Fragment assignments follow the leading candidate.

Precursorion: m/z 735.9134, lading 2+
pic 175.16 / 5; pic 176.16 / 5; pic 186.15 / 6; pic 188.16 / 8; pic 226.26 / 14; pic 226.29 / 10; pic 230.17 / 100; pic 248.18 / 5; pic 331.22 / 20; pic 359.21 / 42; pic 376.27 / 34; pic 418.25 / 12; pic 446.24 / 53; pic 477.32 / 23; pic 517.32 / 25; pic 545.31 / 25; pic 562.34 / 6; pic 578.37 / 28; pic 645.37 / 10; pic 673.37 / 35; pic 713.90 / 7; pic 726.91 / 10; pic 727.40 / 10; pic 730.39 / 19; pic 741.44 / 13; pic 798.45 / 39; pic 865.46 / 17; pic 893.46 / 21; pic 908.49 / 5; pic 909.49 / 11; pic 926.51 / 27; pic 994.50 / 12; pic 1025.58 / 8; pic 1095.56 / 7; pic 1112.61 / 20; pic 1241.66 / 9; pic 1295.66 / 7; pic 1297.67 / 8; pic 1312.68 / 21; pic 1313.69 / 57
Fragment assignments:
- y1 +K[+229.1629], 376.27
- y2 +T, 477.32
- y3 +T, 578.37
- y4 +Y, 741.44
- y5 +G, 798.45
- y6 +Q, 926.51
- y7 +V, 1025.58
- y8 +S, 1112.61
- b1 +[+229.1629]-E, 359.21
- b2 +S, 446.24
- b3 +V, 545.31
- b4 +Q, 673.37
- b5 +G, 730.39
- b6 +Y, 893.46
- b7 +T, 994.50
- b8 +T, 1095.56
- y6-H2O, 908.49
- y6-NH3, 909.49
- a1, 331.22
- a2, 418.25
- a3, 517.32
- a4, 645.37
- a6, 865.46
- p-H2O++, 726.91
- p-NH3++, 727.40
- intact tag, 230.17
Plausible peptides:
1. [+229.1629]-ESVQGYTTK[+229.1629] [99%]
Modified residues: a TMT 6/10/11-plex tag on the N-terminus and a TMT 6/10/11-plex tag on K9
Elemental formula: C59[13C]8H109N13[15N]2O21
Mass error: -0.6 ppm
Bonds covered: 8 of 8
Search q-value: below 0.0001
Source protein: Ubiquitin carboxyl-terminal hydrolase 10 (USP10, Q14694)
Organism: Homo sapiens
Residues the ladder does not order: none

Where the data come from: The specimen is from Homo sapiens. Sample conditions: strain: SaOS-2; material: osteosarcoma cells; tmt mix: MST4 overexpression and empty vector control, three replicates each. Proteins were digested with trypsin. For these measurements the instrument was Orbitrap Fusion and fragmentation was done by HCD.